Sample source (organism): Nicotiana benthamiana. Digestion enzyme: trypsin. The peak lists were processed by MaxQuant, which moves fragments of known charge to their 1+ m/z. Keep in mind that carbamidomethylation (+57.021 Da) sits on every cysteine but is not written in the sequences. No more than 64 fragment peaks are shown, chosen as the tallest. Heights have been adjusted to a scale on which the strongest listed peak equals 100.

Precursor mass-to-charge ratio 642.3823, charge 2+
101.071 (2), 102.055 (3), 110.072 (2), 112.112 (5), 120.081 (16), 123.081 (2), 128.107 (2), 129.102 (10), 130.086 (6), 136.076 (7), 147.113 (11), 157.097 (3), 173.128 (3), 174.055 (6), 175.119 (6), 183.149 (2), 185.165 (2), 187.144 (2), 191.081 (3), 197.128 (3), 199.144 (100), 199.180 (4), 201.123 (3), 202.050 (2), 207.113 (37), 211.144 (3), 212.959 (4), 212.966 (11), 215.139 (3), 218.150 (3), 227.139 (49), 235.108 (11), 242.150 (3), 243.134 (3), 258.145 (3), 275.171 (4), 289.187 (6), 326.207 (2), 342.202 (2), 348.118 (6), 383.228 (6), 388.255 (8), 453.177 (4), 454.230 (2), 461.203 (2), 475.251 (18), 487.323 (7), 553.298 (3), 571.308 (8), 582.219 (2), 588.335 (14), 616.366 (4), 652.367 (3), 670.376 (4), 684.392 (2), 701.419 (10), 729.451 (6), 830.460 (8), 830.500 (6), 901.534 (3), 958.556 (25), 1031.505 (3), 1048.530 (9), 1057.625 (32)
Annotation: y1 +K = 147.113 | y2 +Q = 275.171 | y3 +I = 388.255 | y4 +V = 487.323 | y5 +E = 616.366 | y6 +L = 729.451 | y7 +T = 830.500 | y8 +A = 901.534 | y9 +G = 958.556 | y10 +V = 1057.625 | b2 +(+26)-SI = 227.139 | b3 +V = 326.207 | b4 +G = 383.228 | y1-18 = 129.102 | y1-17 = 130.086 | y2-17 = 258.145 | a2 = 199.144 | int VG = 157.097 | int TL-28 = 187.144 | int TL-18 = 197.128 | int TL = 215.139 | int IQ = 242.150 | int LE = 243.134 | int LEV = 342.202 | imm Q = 101.071 | imm E = 102.055
Putative IDs:
- (+26)-SIVGATLEVIQK - medium
Neutral mass: 1282.750 Da